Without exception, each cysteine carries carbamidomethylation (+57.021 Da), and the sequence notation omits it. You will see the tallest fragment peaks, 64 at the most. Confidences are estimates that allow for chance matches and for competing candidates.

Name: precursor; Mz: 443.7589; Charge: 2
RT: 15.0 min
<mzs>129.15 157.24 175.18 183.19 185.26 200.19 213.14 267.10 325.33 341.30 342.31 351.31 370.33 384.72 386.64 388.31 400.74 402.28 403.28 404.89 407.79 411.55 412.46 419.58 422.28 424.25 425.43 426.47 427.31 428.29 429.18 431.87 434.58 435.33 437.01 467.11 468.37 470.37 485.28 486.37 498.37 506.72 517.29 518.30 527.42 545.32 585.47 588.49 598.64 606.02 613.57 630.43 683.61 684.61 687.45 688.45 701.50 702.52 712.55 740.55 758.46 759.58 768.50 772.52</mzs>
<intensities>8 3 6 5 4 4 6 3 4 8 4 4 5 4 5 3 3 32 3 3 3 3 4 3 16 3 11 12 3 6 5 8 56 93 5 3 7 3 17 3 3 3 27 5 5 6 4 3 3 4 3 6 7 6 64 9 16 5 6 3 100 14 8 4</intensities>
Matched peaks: {"y1": 175.18, "y3": 402.28, "y4": 517.29, "y5": 630.43, "y6": 687.45, "y7": 758.46, "b2": 200.19, "b4": 370.33, "b5": 485.28, "b7": 712.55, "y7-H2O": 740.55, "b2-NH3": 183.19, "b5-NH3": 468.37, "precursor-H2O 2+": 434.58, "y3 13C": 403.28, "b5 13C": 486.37, "y4 13C": 518.30, "y6 13C": 688.45, "y7 13C": 759.58}
Call: KAGIDINR (confident)
Molecular formula: C37H67N13O12; Calculated monoisotopic mass: 885.5032 Da; Share of listed intensity explained: 54%; Bonds covered: 6 of 7; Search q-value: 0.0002; Precursor neutral mass: 885.503 Da; Stretches of unproven order: I6-N7

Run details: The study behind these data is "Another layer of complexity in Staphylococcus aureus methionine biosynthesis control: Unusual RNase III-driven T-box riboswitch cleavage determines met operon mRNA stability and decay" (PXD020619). Sample origin: Staphylococcus aureus subsp. aureus str. Newman. Recorded for this sample: strain: Newman; material: cells; medium: chemically defined medium without methionine; treatment: methionine addition after methionine deprivation; dose: 10 mM methionine; time: 60 min after methionine addition; method: Orbitrap Elite, label-free. Enzyme: trypsin. MS2 fragmentation method: CID. MS2 resolution: low (0.5 m/z tolerance).